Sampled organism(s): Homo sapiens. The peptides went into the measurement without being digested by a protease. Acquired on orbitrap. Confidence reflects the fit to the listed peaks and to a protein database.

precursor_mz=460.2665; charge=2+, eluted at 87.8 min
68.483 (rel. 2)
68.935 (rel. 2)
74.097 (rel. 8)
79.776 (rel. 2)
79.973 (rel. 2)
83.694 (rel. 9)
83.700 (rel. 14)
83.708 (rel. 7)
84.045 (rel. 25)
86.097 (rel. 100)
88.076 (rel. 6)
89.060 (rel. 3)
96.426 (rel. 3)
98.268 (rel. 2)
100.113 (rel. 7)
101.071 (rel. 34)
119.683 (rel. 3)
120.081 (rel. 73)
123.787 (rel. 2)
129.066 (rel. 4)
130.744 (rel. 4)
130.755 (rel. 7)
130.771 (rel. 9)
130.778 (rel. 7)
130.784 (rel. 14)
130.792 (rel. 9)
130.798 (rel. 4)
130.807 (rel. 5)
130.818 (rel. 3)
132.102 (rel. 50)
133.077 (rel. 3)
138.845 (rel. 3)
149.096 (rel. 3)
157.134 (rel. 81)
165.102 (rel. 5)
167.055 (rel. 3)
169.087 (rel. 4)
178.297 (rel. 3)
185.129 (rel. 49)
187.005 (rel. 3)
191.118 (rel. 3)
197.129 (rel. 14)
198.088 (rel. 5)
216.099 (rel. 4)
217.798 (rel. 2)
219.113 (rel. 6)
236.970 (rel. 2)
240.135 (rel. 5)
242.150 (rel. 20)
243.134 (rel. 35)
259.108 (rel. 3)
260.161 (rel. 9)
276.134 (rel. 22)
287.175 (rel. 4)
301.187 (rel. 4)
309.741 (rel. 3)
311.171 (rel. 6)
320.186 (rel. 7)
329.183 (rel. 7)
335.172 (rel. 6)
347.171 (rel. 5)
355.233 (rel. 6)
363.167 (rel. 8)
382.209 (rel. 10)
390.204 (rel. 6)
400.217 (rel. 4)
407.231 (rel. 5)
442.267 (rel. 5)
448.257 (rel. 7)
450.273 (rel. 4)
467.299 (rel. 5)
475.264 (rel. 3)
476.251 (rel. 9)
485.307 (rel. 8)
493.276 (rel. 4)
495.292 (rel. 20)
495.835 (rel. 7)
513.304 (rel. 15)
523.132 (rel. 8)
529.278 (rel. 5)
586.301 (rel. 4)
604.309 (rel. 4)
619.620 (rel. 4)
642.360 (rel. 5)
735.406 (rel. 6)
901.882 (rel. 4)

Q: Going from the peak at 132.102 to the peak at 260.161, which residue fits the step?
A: A residue mass of 128.059, that of glutamine (Q), matches the observed gap of 128.059.

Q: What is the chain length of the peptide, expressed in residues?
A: Length: 9 residues.

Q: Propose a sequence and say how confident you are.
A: ALLGSAFQL
Match confidence: 0.98

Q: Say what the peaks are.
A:
- 84.045: Q-NH3 immonium
- 86.097: L/I immonium
- 101.071: Q immonium
- 120.081: F immonium
- 132.102: y1+
- 157.134: a2+
- 185.129: b2+
- 191.118: AF-CO internal
- 198.088: GSA-H2O internal
- 216.099: GSA internal
- 219.113: AF internal
- 242.150: y2-H2O+
- 243.134: y2-NH3+
- 260.161: y2+
- 276.134: FQ internal
- 329.183: LGSA internal
- 347.171: AFQ internal
- 355.233: b4+
- 363.167: GSAF internal
- 390.204: y3-NH3+
- 407.231: y3+
- 442.267: b5+
- 485.307: a6+
- 495.292: b6-H2O+
- 513.304: b6+
- 604.309: y6-H2O+
- 642.360: b7-H2O+
- 735.406: y7+

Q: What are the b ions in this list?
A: b2, b4, b5 and b6.

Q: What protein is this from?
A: Junctional sarcoplasmic reticulum protein 1 (JSRP1, Q96MG2), residues 135 to 143.

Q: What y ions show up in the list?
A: y1, y2, y3 and y7.